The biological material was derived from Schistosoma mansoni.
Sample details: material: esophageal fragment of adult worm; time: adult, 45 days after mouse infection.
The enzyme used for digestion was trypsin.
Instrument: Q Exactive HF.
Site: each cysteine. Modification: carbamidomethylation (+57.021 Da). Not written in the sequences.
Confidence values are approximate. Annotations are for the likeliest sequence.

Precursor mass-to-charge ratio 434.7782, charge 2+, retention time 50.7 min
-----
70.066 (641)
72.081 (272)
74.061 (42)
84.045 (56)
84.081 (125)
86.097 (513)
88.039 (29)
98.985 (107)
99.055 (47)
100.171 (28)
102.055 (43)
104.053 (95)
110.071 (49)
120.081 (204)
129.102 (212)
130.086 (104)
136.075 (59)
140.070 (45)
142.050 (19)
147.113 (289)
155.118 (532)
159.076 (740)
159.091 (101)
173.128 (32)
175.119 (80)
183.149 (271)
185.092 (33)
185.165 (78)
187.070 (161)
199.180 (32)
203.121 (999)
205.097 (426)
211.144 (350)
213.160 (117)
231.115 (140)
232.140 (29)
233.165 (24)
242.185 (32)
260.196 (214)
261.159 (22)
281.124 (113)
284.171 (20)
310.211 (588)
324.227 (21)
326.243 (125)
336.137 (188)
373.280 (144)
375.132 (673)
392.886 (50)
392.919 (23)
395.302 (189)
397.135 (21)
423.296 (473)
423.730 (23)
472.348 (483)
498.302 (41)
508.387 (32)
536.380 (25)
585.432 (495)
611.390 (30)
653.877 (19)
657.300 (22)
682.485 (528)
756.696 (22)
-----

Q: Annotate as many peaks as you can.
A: 159.076: a2; 70.066: Imm-P; 310.211: int PLV; 682.485: y6; 86.097: Imm-L/I; 585.432: y5; 472.348: y4; 423.296: int PLVI; 147.113: y1; 72.081: Imm-V; 260.196: y2; 129.102: y1-H2O; 187.070: b2; 373.280: y3; 326.243: int LVI; 84.081: Imm-K-NH3; 130.086: y1-NH3; 242.185: y2-H2O; 88.039: a1; 536.380: int PLVII

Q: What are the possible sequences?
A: DAPLVIIK 99%

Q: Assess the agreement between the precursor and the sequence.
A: m/z calculated: 434.7788. Resulting error: -1.3 ppm.

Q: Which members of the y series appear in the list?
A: y1, y2, y3, y4, y5 and y6.

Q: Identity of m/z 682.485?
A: That peak, m/z 682.485, is y6: the last 6 residues (PLVIIK), charge 1+.

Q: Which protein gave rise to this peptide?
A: Titin (A0A5K4F423), residues 1331 to 1338.